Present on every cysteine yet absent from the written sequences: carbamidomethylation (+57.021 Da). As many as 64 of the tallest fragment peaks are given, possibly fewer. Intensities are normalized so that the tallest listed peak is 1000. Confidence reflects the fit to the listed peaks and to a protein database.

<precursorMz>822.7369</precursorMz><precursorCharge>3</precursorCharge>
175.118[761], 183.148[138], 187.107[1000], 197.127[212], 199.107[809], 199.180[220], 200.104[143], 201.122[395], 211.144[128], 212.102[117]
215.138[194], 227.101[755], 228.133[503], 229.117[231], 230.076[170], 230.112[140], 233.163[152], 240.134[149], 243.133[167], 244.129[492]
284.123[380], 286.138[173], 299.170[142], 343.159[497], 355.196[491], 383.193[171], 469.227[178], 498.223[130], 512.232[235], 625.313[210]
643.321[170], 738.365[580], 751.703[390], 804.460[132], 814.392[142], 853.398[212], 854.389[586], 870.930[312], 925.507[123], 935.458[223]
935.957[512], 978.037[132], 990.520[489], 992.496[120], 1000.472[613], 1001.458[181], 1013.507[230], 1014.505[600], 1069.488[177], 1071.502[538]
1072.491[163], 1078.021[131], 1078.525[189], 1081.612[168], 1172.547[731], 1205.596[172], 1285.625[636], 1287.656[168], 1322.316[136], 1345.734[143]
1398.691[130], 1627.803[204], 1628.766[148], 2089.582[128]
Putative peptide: DVPEGVEINDILTAFDKCFQR, very high
Modifications: only the fixed ones; Error: -0.3 ppm; Bonds covered: 13 of 20; Protein: RmlD-like substrate binding domain-containing protein (PHATRDRAFT_23281, B7GAV2); Observed mass: 2465.189 Da
Peak annotations:
175.118[761] "y1", 183.148[138] "none", 187.107[1000] "a2", 197.127[212] "none", 199.107[809] "none", 199.180[220] "none", 200.104[143] "none", 201.122[395] "none", 211.144[128] "none", 212.102[117] "none"
215.138[194] "none", 227.101[755] "none", 228.133[503] "none", 229.117[231] "none", 230.076[170] "none", 230.112[140] "none", 233.163[152] "none", 240.134[149] "none", 243.133[167] "none", 244.129[492] "none"
284.123[380] "int(PEG)", 286.138[173] "int(EGV)", 299.170[142] "none", 343.159[497] "int(IND)", 355.196[491] "none", 383.193[171] "int(VPEG)", 469.227[178] "none", 498.223[130] "b5", 512.232[235] "int(PEGVE)", 625.313[210] "int(PEGVEI)"
643.321[170] "y10^2", 738.365[580] "y5", 751.703[390] "none", 804.460[132] "none", 814.392[142] "y13^2", 853.398[212] "y6", 854.389[586] "none", 870.930[312] "y14^2", 925.507[123] "none", 935.458[223] "y15^2"
935.957[512] "none", 978.037[132] "none", 990.520[489] "none", 992.496[120] "none", 1000.472[613] "y7", 1001.458[181] "none", 1013.507[230] "y17^2", 1014.505[600] "none", 1069.488[177] "none", 1071.502[538] "y8"
1072.491[163] "none", 1078.021[131] "y18^2", 1078.525[189] "y18^2 M+1", 1081.612[168] "none", 1172.547[731] "y9", 1205.596[172] "none", 1285.625[636] "y10", 1287.656[168] "none", 1322.316[136] "none", 1345.734[143] "none"
1398.691[130] "none", 1627.803[204] "y13", 1628.766[148] "none", 2089.582[128] "none"

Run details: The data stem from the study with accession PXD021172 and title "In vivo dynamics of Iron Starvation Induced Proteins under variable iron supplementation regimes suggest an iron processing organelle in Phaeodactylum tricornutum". The sample under study is from Phaeodactylum tricornutum. Sample conditions: material: cells. Enzyme used for proteolysis: trypsin. The mass spectrometer was Q Exactive Plus.